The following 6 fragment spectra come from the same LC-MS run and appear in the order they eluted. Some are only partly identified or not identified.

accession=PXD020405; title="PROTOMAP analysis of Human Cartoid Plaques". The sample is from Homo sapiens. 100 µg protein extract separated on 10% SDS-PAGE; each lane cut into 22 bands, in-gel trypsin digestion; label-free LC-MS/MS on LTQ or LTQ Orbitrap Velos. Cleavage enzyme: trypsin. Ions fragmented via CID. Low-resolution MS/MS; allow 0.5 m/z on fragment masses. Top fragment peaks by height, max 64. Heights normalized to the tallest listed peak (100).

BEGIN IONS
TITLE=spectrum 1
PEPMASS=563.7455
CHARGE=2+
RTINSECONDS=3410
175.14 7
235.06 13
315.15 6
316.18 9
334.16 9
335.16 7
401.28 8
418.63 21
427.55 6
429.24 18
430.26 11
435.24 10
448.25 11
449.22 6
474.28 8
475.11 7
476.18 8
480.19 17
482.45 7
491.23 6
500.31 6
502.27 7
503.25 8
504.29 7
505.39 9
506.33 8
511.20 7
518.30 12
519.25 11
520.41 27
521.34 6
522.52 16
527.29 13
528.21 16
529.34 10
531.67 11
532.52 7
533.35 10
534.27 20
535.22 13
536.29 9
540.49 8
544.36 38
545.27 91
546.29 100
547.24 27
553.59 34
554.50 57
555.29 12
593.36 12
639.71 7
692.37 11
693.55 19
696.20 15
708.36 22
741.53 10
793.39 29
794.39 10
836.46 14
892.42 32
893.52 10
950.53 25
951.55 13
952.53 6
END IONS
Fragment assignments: y1 +R = 175.14; y3 +LC(+57.02) = 448.25; y5 +ED = 692.37; y6 +T = 793.39; y7 +V = 892.42; y8^2+ +M(+15.99) = 520.41; b2 +SM(+15.99) = 235.06; b3 +V = 334.16; b4 +T = 435.24; b3-H2O = 316.18; b5-H2O or y4-NH3 = 546.29; prec-H2O^2+ = 554.50; y6 iso1 = 794.39; y7 iso1 = 893.52
Possible sequences:
- SM(+15.99)VTEDLC(+57.02)R, confident, 99%
PTMs: oxidation on M2 and carbamidomethylation on C8
Monoisotopic mass: 1125.4794 Da
Backbone bonds with an ion: 6 of 8
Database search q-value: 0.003
Organism: Homo sapiens

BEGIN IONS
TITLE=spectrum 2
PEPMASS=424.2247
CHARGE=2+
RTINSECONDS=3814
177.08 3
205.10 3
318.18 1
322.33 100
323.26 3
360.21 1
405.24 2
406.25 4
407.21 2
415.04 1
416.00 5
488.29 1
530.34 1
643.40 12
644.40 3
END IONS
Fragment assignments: y3 +QGR = 360.21; y6 +P(+15.99)GL = 643.40; y6^2+ = 322.33; b2 +GF = 205.10; b3 +P(+15.99) = 318.18; b5 +GL = 488.29; a2 = 177.08; y6 iso1 = 644.40
Possible sequences:
- GFP(+15.99)GLQGR, unlikely, 30%
- GFP(+15.99)GIQGR, unlikely, 10%
The I/L forms fit the peaks equally well.

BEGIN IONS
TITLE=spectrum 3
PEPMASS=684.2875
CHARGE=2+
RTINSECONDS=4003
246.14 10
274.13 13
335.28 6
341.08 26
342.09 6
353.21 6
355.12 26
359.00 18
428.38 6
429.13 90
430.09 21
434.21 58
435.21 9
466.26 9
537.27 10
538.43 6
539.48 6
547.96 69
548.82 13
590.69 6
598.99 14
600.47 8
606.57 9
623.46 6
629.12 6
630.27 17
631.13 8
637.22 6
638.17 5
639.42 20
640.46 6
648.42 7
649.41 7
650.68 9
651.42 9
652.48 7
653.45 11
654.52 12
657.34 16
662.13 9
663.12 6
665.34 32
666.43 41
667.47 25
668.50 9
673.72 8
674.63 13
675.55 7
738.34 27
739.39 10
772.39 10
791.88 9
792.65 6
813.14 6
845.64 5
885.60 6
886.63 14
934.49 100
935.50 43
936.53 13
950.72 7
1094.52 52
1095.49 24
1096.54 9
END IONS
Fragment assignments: y2 +C(+57.02)R = 335.28; y3 +M = 466.26; y4 +A = 537.27; y5 +N = 651.42; y6 +S = 738.34; y8 +PV = 934.49; y9 +C(+57.02) = 1094.52; y9^2+ = 547.96; b2 +C(+71.04)V = 274.13; b3 +C(+57.02) = 434.21; b5 +PV = 630.27; a2 = 246.14; b3 iso1 = 435.21; b5 iso1 = 631.13; y6 iso1 = 739.39; y8 iso1 = 935.50; y9 iso1 = 1095.49
Possible sequences:
- C(+71.04)VC(+57.02)PVSNAMC(+57.02)R, likely, 75%

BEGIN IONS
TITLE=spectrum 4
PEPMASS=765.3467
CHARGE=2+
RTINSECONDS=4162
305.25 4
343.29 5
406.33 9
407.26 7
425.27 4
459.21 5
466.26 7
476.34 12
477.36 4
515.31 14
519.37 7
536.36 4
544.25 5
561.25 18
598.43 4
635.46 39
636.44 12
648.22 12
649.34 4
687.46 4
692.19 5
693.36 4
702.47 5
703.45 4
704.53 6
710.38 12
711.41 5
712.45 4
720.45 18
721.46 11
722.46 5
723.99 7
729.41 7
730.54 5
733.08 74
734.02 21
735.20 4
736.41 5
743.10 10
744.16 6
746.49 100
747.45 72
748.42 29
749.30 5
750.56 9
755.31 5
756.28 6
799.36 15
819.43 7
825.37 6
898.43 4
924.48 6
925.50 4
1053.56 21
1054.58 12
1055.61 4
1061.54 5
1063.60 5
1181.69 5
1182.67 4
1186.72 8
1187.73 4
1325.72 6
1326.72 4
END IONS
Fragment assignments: y4 = 466.26; y6 +ED = 710.38; y7 +D = 825.37; y8 +V = 924.48; y9 +E = 1053.56; y10 +K = 1181.69; y11^2+ +I = 648.22; b4 = 476.34; b6 +EV = 704.53; b7 +D = 819.43; b9 +ED = 1063.60; b11 +FD = 1325.72; b4-NH3 = 459.21; b6-NH3 = 687.46; b4 iso1 = 477.36; y6 iso1 = 711.41; y8 iso1 = 925.50; y9 iso1 = 1054.58; b11 iso1 = 1326.72
Possible sequences:
- SM(+15.99)IKEVDEDFDGK with an M+1 precursor, probable, 90%
PTMs: oxidation on M2
Monoisotopic mass: 1527.6763 Da
Backbone bonds with an ion: 8 of 12
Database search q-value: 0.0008
Organism: Homo sapiens

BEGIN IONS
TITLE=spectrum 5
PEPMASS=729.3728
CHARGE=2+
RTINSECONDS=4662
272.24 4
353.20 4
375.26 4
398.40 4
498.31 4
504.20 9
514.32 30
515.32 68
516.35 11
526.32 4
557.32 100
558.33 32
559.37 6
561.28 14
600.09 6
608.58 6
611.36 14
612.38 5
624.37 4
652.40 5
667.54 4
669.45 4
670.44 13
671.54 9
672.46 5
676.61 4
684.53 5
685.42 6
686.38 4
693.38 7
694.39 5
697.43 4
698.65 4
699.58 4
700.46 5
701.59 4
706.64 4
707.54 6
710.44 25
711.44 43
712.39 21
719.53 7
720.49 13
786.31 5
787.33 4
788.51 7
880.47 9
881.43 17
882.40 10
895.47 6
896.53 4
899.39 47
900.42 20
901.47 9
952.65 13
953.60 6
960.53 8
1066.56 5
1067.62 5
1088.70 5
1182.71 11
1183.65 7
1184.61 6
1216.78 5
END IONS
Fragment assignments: y3 +VEK = 375.26; y4 +W = 561.28; y6 +QV = 788.51; y8 +GD = 960.53; y9 +Q = 1088.70; y10 +Q = 1216.78; b4 = 498.31; b6 +GD = 670.44; b10 = 1182.71; b3-NH3 = 353.20; b6-H2O = 652.40; b8-NH3 = 880.47; b9-NH3 = 1066.56; prec-H2O^2+ = 720.49; b10 iso1 = 1183.65
Possible sequences:
- QLQQGDQVWVEK, likely, 80%

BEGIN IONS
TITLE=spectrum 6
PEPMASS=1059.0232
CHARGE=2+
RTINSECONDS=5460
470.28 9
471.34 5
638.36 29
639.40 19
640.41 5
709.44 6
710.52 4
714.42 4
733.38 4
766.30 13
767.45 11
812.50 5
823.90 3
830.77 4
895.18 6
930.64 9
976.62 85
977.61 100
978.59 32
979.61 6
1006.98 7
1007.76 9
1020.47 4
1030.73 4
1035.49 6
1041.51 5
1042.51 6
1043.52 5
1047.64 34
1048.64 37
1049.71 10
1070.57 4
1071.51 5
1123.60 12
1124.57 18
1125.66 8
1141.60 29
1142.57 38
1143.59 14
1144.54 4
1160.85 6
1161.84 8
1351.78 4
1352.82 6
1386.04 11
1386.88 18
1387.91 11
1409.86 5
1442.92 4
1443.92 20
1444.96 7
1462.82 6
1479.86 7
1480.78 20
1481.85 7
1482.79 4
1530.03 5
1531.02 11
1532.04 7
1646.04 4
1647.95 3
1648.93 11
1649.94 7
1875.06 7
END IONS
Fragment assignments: y4 = 470.28; y6 +PA = 638.36; y7 +A = 709.44; y8 +G = 766.30; y10 +PL = 976.62; y11 +A = 1047.64; y12 +L = 1160.85; y15 +GPQ = 1442.92; y16 +S = 1530.03; b10 = 1070.57; b11 +A = 1141.60; b13 +PL = 1351.78; b15 +GA = 1479.86; b17 +PA = 1647.95; y11-NH3 = 1030.73; b7-H2O = 714.42; b11-H2O = 1123.60; b11-NH3 = 1124.57; b15-NH3 = 1462.82; a10 = 1042.51; b11-NH3 iso1 = 1125.66
Possible sequences:
- EEAEESGPQLAPLGAPAPEPK, confident, 99%
PTMs: none
Monoisotopic mass: 2116.0324 Da
Backbone bonds with an ion: 9 of 20
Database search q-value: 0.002
Organism: Homo sapiens